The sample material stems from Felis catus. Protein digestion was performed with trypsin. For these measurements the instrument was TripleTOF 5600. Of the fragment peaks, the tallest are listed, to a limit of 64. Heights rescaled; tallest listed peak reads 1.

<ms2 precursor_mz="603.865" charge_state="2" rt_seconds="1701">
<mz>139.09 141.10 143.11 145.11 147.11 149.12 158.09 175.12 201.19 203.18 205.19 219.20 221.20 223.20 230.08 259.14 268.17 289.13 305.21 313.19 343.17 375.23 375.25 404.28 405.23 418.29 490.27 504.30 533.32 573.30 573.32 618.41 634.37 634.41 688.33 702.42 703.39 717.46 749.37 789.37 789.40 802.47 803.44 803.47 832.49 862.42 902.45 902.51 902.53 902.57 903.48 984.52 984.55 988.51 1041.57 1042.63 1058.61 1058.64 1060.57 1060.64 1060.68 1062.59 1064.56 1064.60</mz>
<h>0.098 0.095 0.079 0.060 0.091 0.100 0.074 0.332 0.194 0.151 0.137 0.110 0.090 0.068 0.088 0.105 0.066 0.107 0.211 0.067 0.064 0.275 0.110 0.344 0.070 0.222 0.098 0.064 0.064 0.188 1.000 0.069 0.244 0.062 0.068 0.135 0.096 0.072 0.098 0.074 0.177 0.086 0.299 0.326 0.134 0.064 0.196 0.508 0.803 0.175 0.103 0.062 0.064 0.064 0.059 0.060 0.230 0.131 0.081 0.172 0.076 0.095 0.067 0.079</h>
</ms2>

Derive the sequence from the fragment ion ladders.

Precursor: m/z 603.865; charge: 2+; neutral mass: 1205.715 Da.

The y series is read from the C-terminus and starts from water plus a proton (19.018):
y1 175.12: +156.10 = R
y3 375.23: +200.11 = a gap (could be L/I + S, or T + V, in either order)
y4 490.27: +115.04 = D
y6 702.42: +212.15 = a gap (could be L/I + V, in either order)
y7 803.47: +101.05 = T
The last y ion falls 403.25 short of MH+, which corresponds to V with the terminal +304.21

b series, read from the N-terminus, starting from a proton (1.007):
b1 404.28: +403.27 = V with the terminal +304.21
b3 618.41: +214.13 = a gap (could be L/I + T, in either order)
b5 832.49: +214.08 = a gap (could be D + V, in either order)
From the end of the b ladder to the whole peptide (MH+, less water): 356.22 = a gap, left open

Across the two ladders, b 618.41 to the complement of y 702.42: 113.10 = L/I
Across the two ladders, b 618.41 to the complement of y 490.27: 99.05 = V

Reading, N- to C-terminus: (itraq8)-VTLVD{200.11}R (unresolved stretches are given as masses). Mass does not tell L from I, so L stands for either.

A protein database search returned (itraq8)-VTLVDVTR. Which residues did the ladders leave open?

Gap 200.11 -> VT (200.116)
Calculated mass 1205.729 Da; observed 1205.715 Da.

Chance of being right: 98%
Fragment matches: 158.09 is y_1-NH3 | 175.12 is y_1 | 259.14 is y_2-NH3 | 375.23 is y_3 | 404.28 is b_1 | 490.27 is y_4 | 618.41 is b_3 | 702.42 is y_6 | 803.47 is y_7 | 832.49 is b_5